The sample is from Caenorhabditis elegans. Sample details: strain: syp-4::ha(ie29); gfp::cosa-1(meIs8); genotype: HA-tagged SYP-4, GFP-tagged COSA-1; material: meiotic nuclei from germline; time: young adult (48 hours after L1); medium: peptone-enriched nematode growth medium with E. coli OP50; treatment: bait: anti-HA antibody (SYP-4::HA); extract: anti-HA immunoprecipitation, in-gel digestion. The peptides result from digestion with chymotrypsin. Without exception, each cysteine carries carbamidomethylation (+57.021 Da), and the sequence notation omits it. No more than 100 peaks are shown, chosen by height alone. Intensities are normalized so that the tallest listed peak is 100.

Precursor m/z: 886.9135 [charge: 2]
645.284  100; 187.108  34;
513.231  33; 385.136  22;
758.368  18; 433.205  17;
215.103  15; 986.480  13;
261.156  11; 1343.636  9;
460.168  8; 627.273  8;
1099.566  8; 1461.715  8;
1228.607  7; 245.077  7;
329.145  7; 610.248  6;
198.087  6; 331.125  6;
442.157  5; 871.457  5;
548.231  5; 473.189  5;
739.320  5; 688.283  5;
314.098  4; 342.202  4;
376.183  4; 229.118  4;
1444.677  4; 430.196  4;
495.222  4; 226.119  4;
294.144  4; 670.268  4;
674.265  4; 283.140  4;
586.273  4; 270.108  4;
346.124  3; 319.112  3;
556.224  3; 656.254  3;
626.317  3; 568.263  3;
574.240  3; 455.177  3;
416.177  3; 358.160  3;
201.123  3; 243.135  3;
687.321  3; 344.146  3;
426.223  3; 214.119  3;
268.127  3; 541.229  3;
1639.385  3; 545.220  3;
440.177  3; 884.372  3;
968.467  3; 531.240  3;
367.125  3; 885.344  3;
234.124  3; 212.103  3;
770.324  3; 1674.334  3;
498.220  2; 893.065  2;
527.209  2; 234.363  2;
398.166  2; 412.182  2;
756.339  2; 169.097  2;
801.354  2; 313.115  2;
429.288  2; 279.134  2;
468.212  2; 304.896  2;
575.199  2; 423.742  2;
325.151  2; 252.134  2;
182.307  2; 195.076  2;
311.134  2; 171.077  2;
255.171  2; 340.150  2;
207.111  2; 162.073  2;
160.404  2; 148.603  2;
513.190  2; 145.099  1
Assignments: 187.108: a2; 201.123: internal-ID-CO; 214.119: internal-VN; 215.103: b2; 229.118: internal-ID; 243.135: internal-EI; 245.077: internal-DE; 261.156: y2; 270.108: internal-PDG; 311.134: b3-H2O; 313.115: internal-NTD-H2O; 329.145: b3; 331.125: internal-NTD; 340.150: internal-DEI-H2O; 342.202: internal-IDL; 346.124: internal-TDE; 358.160: internal-DEI; 376.183: y3; 385.136: internal-PDGD; 412.182: b4-H2O; 416.177: y4-NH3; 430.196: b4; 433.205: y4; 460.168: internal-NTDE; 473.189: internal-DEID; 513.231: internal-PDGDK; 527.209: b5-H2O; 545.220: b5; 548.231: y5; 627.273: y6-H2O; 645.284: y6; 656.254: b6-H2O; 674.265: b6; 758.368: y7; 770.324: b7-NH3; 871.457: y8; 884.372: b8-H2O; 968.467: y9-H2O; 986.480: y9; 1099.566: y10; 1228.607: y11; 1343.636: y12; 1444.677: y13
Candidate: DVNTDEIDLLPDGDKN (prob. 0.99)
Calculated mass: 1771.8112 Da | Intensity explained: 71% | Bond coverage: 13 of 15 | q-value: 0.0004 | Species: Caenorhabditis elegans | Observed mass: 1771.812 Da | Order not shown by the fragments: D1-V2, K15-N16